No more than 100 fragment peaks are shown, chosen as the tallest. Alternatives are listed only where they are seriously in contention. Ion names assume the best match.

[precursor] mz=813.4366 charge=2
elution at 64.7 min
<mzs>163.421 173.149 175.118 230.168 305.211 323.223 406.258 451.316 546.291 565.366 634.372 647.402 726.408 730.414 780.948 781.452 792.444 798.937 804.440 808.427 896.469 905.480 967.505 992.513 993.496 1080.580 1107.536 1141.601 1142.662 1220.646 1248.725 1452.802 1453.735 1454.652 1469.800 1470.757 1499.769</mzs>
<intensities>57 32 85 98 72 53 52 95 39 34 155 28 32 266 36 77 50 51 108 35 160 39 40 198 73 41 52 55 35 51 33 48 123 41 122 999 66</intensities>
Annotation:
y1 +R 175.118
y5 546.291
y7 +AL 730.414
y9 +FD 992.513
y10 +D 1107.536
y11 +L 1220.646
b1 +[TMTpro]-T 406.258
b3 +LD 634.372
b4 +F 781.452
b5 +D 896.469
b6 +A 967.505
b7 +L 1080.580
precursor-H2O++ 804.440
tag ion 305.211
Proposed peptide: [TMTpro]-TLDFDALSVGQR [0.99]
Modifications: a TMTpro tag on the N-terminus; Calculated monoisotopic mass: 1624.8745 Da; Observed mass: 1624.859 Da; Order taken from the database: S8-Q11

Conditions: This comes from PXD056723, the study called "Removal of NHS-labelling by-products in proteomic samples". Species in the dataset: Homo sapiens and Bos taurus. Experimental condition: strain: Expi293; material: cell line tryptic peptides; treatment: Tris quench. The peptides result from digestion with trypsin. Setup: Orbitrap Ascend, HCD.